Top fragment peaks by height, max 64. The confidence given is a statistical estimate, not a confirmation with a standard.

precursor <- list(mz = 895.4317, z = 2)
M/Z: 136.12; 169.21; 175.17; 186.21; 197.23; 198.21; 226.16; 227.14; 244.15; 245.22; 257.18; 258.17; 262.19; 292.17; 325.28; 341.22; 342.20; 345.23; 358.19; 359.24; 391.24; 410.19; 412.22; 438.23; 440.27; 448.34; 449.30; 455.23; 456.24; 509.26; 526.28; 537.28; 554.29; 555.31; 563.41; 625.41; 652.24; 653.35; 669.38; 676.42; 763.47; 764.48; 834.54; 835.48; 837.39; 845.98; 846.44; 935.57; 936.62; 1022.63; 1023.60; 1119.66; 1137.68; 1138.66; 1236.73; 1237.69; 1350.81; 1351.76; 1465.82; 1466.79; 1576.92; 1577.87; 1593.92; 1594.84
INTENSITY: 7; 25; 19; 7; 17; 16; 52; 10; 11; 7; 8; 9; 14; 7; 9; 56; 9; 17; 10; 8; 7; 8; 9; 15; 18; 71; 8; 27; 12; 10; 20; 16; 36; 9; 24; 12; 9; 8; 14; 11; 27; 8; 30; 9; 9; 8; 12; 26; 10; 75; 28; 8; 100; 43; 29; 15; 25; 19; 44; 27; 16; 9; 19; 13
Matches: {"VPQDNVDSTASIDSVSR": "99%"}
Monoisotopic mass: 1788.8490 Da
Precursor mass error: -0.1 ppm
Protein: Chitinase-like protein EN03 isoform X1 (LOC413324, A0A7M7IRR6)
Location: 275-291
Stretches of unproven order: S14-V15
Fragment annotation:
- 169.21: a2
- 175.17: y1
- 197.23: b2
- 244.15: y2-H2O
- 262.19: y2
- 325.28: b3
- 440.27: b4
- 448.34: y4
- 449.30: y4 isotope
- 526.28: a5
- 537.28: b5-NH3
- 554.29: b5
- 555.31: b5 isotope
- 563.41: y5
- 625.41: a6
- 676.42: y6
- 763.47: y7
- 764.48: y7 isotope
- 834.54: y8
- 835.48: y8 isotope
- 845.98: y16++
- 935.57: y9
- 936.62: y9 isotope
- 1022.63: y10
- 1023.60: y10 isotope
- 1119.66: y11-H2O
- 1137.68: y11
- 1138.66: y11 isotope
- 1236.73: y12
- 1237.69: y12 isotope
- 1350.81: y13
- 1351.76: y13 isotope
- 1465.82: y14
- 1466.79: y14 isotope
- 1593.92: y15
- 1594.84: y15 isotope

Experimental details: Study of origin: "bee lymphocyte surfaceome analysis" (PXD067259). The sample was obtained from Apis mellifera. Experimental condition: material: hemocytes; extract: cell-surface tryptic shaving peptides. The sample was digested using trypsin. Spectra from Orbitrap Exploris 240, fragmentation method HCD. MS2 resolution: low (0.5 m/z tolerance).